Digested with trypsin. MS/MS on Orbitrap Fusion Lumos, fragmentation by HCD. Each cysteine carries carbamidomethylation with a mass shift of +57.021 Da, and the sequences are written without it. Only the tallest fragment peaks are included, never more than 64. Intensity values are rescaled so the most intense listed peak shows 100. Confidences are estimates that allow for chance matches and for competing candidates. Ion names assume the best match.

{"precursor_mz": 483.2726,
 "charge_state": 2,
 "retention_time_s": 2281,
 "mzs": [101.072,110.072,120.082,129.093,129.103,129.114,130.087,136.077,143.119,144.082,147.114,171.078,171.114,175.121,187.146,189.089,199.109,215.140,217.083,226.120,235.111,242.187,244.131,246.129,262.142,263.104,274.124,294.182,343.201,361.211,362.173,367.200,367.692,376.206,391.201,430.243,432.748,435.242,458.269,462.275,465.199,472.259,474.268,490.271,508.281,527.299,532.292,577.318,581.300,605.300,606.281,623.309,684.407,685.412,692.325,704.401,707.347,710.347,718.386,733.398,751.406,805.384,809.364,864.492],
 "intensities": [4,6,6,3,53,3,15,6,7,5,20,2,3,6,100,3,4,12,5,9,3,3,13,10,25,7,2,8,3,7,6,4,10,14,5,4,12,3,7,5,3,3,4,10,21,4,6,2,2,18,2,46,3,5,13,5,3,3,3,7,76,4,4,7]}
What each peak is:
120.082: immonium F
129.103: y1-H2O
130.087: y1-NH3
147.114: y1
187.146: a2
215.140: b2
235.111: internal-DF-CO
242.187: internal-LK
244.131: y2-H2O
246.129: y4-NH3 2+
262.142: y2
263.104: internal-DF
343.201: y3-H2O
361.211: y3
362.173: internal-DFV
367.200: y6-H2O 2+
367.692: y6-NH3 2+
376.206: y6 2+
391.201: internal-KDF
432.748: y7 2+
458.269: b4
474.268: precursor-H2O 2+
490.271: y4-H2O
508.281: y4
605.300: y5-H2O
606.281: y5-NH3
623.309: y5
704.401: b6
733.398: y6-H2O
751.406: y6
864.492: y7
Candidates:
1. TLKDFVDK (confidence 99%)
PTMs: none
Molecular formula: C44H72N10O14
Precursor mass error: +8.0 ppm
Matched intensity: 79%
Cleavages seen: 7 of 7
Neutral mass: 964.531 Da